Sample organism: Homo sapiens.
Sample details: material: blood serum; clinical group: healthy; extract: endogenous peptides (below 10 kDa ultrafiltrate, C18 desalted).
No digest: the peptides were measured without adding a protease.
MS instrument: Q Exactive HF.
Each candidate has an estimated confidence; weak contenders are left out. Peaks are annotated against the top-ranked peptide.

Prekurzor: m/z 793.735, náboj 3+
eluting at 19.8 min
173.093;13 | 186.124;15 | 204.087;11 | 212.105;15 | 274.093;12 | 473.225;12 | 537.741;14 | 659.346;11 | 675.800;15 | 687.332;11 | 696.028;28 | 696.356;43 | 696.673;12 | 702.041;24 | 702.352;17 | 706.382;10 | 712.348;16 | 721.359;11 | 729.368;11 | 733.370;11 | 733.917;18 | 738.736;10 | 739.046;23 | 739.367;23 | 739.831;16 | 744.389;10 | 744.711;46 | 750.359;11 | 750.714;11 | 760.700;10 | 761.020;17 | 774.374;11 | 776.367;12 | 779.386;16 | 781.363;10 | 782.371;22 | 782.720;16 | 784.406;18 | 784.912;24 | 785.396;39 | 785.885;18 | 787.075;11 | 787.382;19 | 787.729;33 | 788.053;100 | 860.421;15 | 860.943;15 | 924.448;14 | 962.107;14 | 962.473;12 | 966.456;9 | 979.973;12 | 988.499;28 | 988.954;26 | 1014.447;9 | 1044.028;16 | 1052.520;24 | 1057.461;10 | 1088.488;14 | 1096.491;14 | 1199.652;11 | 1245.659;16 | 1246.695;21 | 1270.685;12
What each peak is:
b6: 729.368
b8^2 +SE: 473.225
b9^2 +E: 537.741
b11^2 +FE: 675.800
b12^2 +K: 739.831
b14^2 +LK: 860.421
b15^2 +Q: 924.448
b16^2 +K: 988.499
b17^2 +Q: 1052.520
b6-NH3: 712.348
b9-NH3: 1057.461
b13-H2O^2: 787.382
b17-NH3^2: 1044.028
precursor-H2O^3: 787.729
precursor-NH3^3: 788.053
Peptide call: RRGETESEEFEKLKQKQQE
Posterior probability: 90%
Runners-up: none in contention
Elemental formula: C99H163N31O37; Theoretical neutral mass: 2378.1826 Da; Share of listed intensity explained: 30%; Bond coverage: 9 of 18; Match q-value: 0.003; From protein: Caldesmon (CALD1, Q05682); Protein's organism: Homo sapiens; Measured neutral mass: 2378.183 Da; Order not shown by the fragments: R1-E6, S7-E8, F10-E11, L13-K14, Q18-E19